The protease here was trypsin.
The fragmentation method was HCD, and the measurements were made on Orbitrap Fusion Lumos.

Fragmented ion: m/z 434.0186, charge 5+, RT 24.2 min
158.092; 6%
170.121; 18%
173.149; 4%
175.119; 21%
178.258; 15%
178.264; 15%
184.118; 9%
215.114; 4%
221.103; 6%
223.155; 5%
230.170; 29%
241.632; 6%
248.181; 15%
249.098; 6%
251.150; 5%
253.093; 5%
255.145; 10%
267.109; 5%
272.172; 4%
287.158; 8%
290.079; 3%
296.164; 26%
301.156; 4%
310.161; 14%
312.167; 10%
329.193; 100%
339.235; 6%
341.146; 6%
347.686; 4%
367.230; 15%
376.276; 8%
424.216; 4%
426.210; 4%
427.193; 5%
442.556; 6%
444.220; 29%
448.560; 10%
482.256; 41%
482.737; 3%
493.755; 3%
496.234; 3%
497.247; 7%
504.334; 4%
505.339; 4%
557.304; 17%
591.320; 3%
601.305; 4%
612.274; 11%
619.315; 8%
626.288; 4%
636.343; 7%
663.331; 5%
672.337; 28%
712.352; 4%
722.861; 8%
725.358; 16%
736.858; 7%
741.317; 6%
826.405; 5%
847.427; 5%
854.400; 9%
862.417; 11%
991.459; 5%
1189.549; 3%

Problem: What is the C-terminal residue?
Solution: R = arginine.

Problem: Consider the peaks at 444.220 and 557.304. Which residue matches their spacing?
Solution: Observed difference: 113.084. Matching residue: leucine or isoleucine (L/I). Residue mass: 113.084.

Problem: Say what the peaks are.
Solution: 329.193 = y3+, 482.256 = b2+, 230.170 = cleaved tag, 444.220 = y4+, 672.337 = b9++, 175.119 = y1+, 557.304 = y5+, 367.230 = b1+, 310.161 = b3++, 312.167 = y3-NH3+, 448.560 = b9+++, 255.145 = y2-NH3+, 184.118 = b1++, 619.315 = b3+, 736.858 = b10++, 497.247 = internal-DRPQ, 249.098 = internal-EH-H2O, 339.235 = a1+, 158.092 = y1-NH3+, 241.632 = b2++, 341.146 = internal-PQD, 223.155 = internal-HL-CO, 267.109 = internal-EH, 253.093 = internal-DH, 847.427 = b5+, 427.193 = y4-NH3+, 663.331 = b9-H2O++, 251.150 = internal-HL, 347.686 = y6++, 601.305 = b3-H2O+, 301.156 = b3-H2O++, 272.172 = y2+, 424.216 = b5++, 426.210 = y4-H2O+, 493.755 = b6-NH3++, 591.320 = a3+

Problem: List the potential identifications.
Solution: (tmt)-HDHLDRPQDEHLDGPR [almost certain]

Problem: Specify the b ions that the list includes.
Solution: b1, b2, b3, b5, b9 and b10.